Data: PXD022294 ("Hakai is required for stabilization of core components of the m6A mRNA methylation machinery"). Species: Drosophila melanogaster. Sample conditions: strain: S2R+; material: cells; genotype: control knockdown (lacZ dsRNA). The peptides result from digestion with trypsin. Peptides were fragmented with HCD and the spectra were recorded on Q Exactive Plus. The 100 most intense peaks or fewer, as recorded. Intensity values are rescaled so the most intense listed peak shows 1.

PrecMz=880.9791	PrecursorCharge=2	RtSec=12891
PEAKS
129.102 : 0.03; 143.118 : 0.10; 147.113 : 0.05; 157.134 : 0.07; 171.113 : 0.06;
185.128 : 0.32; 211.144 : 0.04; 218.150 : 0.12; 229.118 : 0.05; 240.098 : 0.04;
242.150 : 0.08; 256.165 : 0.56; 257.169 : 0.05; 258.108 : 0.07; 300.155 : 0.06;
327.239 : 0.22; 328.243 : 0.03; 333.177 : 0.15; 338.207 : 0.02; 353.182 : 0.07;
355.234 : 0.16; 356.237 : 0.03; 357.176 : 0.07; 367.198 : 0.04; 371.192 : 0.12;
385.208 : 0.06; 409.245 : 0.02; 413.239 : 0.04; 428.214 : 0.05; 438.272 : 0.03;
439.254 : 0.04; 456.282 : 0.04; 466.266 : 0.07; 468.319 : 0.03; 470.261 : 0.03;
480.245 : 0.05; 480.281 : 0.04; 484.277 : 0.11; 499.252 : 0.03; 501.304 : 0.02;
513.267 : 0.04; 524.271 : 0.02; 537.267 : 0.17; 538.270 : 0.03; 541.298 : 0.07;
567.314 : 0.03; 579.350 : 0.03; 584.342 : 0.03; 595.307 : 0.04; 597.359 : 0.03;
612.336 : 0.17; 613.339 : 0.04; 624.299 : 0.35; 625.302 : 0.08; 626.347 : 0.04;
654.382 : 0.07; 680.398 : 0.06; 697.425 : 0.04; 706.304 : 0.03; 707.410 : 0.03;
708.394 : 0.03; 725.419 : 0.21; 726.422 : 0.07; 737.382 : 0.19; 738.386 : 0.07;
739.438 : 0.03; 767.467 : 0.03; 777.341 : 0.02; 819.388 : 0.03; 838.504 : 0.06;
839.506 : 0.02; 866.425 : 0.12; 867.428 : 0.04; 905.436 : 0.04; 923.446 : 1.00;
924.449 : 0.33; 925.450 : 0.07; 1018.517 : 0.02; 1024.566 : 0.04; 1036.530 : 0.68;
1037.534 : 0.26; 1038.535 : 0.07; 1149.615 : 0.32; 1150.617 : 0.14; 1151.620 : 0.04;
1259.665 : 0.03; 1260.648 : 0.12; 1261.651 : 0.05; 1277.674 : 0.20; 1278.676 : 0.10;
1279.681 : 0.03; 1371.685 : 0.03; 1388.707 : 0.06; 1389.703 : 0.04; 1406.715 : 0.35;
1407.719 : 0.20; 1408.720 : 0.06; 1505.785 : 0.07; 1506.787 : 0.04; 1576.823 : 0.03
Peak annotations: 147.113 -> y1, 218.150 -> y2, 333.177 -> y3, 480.245 -> y4, 537.267 -> y5, 624.299 -> y6, 737.382 -> y7, 866.425 -> y8, 923.446 -> y9, 1036.530 -> y10, 1149.615 -> y11, 1277.674 -> y12, 1406.715 -> y13, 1505.785 -> y14, 1576.823 -> y15, 185.128 -> b2, 256.165 -> b3, 355.234 -> b4, 484.277 -> b5, 612.336 -> b6, 725.419 -> b7, 838.504 -> b8, 1024.566 -> b10, 129.102 -> y1-H2O, 905.436 -> y9-H2O, 1018.517 -> y10-H2O, 1259.665 -> y12-H2O, 1260.648 -> y12-NH3, 1388.707 -> y13-H2O, 466.266 -> b5-H2O, 595.307 -> b6-NH3, 707.410 -> b7-H2O, 708.394 -> b7-NH3, 157.134 -> a2, 327.239 -> a4, 456.282 -> a5, 584.342 -> a6, 697.425 -> a7, 143.118 -> internal-AV-CO, 171.113 -> internal-AV, 229.118 -> internal-VE, 240.098 -> internal-EQ-H2O, 242.150 -> internal-QL, 258.108 -> internal-EQ, 300.155 -> internal-AVE, 353.182 -> internal-EQL-H2O, 357.176 -> internal-VEQ, 371.192 -> internal-EQL, 413.239 -> internal-LLGE, 428.214 -> internal-AVEQ, 470.261 -> internal-VEQL, 257.169 -> b3 13C, 328.243 -> a4 13C, 356.237 -> b4 13C, 538.270 -> y5 13C, 613.339 -> b6 13C, 625.302 -> y6 13C, 726.422 -> b7 13C, 738.386 -> y7 13C, 839.506 -> b8 13C, 867.428 -> y8 13C, 924.449 -> y9 13C, 925.450 -> y9 13C2, 1037.534 -> y10 13C, 1038.535 -> y10 13C2, 1150.617 -> y11 13C, 1151.620 -> y11 13C2, 1261.651 -> y12-NH3 13C, 1278.676 -> y12 13C, 1279.681 -> y12 13C2, 1389.703 -> y13-H2O 13C, 1407.719 -> y13 13C, 1408.720 -> y13 13C2, 1506.787 -> y14 13C
What it could be: {"LAAVEQLLGEISGFDAK": "99%"}
PTMs: none
Molecular formula: C79H129N19O26
Precursor mass error: +4.6 ppm
Intensity explained: 91%
Backbone bonds with an ion: 15 of 16
Observed mass: 1759.944 Da
Stretches of unproven order: L1-A2